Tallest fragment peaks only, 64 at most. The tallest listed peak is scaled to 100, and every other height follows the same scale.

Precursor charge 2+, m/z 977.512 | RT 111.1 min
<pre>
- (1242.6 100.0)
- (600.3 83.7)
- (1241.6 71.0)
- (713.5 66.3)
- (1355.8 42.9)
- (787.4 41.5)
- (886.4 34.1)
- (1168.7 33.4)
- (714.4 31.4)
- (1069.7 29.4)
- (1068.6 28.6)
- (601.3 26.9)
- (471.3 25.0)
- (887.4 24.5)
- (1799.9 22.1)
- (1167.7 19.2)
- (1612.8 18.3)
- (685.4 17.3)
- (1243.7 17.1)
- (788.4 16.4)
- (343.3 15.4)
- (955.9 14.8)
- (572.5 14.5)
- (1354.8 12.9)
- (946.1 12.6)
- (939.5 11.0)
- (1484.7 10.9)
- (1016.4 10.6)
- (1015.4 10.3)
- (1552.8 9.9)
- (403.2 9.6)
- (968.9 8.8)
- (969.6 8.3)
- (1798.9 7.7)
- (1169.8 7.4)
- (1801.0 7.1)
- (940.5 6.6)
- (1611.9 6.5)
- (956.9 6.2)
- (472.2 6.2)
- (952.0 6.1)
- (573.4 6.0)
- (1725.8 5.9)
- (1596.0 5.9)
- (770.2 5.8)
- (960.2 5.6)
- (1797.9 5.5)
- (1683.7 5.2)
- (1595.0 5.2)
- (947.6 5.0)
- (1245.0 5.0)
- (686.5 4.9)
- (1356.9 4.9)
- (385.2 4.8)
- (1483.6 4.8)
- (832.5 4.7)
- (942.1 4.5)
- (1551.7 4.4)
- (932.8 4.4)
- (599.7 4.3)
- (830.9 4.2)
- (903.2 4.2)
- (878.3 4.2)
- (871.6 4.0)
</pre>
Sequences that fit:
1) (tmt)-LQELPEEVPTGEMPR (near certain)
Mods: a TMT 6/10/11-plex tag on the N-terminus
Chemical formula: C82[13C]4H141N20[15N]O28S
Theoretical neutral mass: 1953.0080 Da
Matched intensity: 56%
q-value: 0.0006
Protein: DNA replication licensing factor MCM5 (PAPYR_8295, A0ABQ8UED9)
Measured neutral mass: 1953.009 Da
Order taken from the database: P5-E6, P9-E12, M13-R15
Labelled peaks:
<pre>
- (1242.6 100.0) = unassigned
- (600.3 83.7) = b3
- (1241.6 71.0) = y11
- (713.5 66.3) = b4
- (1355.8 42.9) = unassigned
- (787.4 41.5) = y7
- (886.4 34.1) = y8
- (1168.7 33.4) = unassigned
- (714.4 31.4) = b4 M+1
- (1069.7 29.4) = unassigned
- (1068.6 28.6) = b7
- (601.3 26.9) = b3 M+1
- (471.3 25.0) = b2
- (887.4 24.5) = y8 M+1
- (1799.9 22.1) = unassigned
- (1167.7 19.2) = b8
- (1612.8 18.3) = unassigned
- (685.4 17.3) = a4
- (1243.7 17.1) = unassigned
- (788.4 16.4) = y7 M+1
- (343.3 15.4) = b1
- (955.9 14.8) = unassigned
- (572.5 14.5) = a3
- (1354.8 12.9) = y12
- (946.1 12.6) = unassigned
- (939.5 11.0) = b6
- (1484.7 10.9) = unassigned
- (1016.4 10.6) = unassigned
- (1015.4 10.3) = y9
- (1552.8 9.9) = unassigned
- (403.2 9.6) = y3
- (968.9 8.8) = prec-H2O^2
- (969.6 8.3) = unassigned
- (1798.9 7.7) = unassigned
- (1169.8 7.4) = unassigned
- (1801.0 7.1) = unassigned
- (940.5 6.6) = b6 M+1
- (1611.9 6.5) = y14
- (956.9 6.2) = unassigned
- (472.2 6.2) = b2 M+1
- (952.0 6.1) = unassigned
- (573.4 6.0) = unassigned
- (1725.8 5.9) = unassigned
- (1596.0 5.9) = unassigned
- (770.2 5.8) = unassigned
- (960.2 5.6) = unassigned
- (1797.9 5.5) = unassigned
- (1683.7 5.2) = unassigned
- (1595.0 5.2) = unassigned
- (947.6 5.0) = unassigned
- (1245.0 5.0) = unassigned
- (686.5 4.9) = unassigned
- (1356.9 4.9) = unassigned
- (385.2 4.8) = unassigned
- (1483.6 4.8) = y13
- (832.5 4.7) = unassigned
- (942.1 4.5) = unassigned
- (1551.7 4.4) = b12
- (932.8 4.4) = unassigned
- (599.7 4.3) = unassigned
- (830.9 4.2) = unassigned
- (903.2 4.2) = unassigned
- (878.3 4.2) = unassigned
- (871.6 4.0) = unassigned
</pre>

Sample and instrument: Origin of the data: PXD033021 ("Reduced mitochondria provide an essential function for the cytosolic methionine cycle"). The sample was prepared from Paratrimastix pyriformis. Conditions of this sample: material: cells; tmt channels: differential centrifugation subcellular fractions (LOPIT). Proteins were digested with trypsin. The measurements used Orbitrap Fusion as the mass spectrometer and CID for fragmentation. MS2 resolution: low (0.5 m/z tolerance).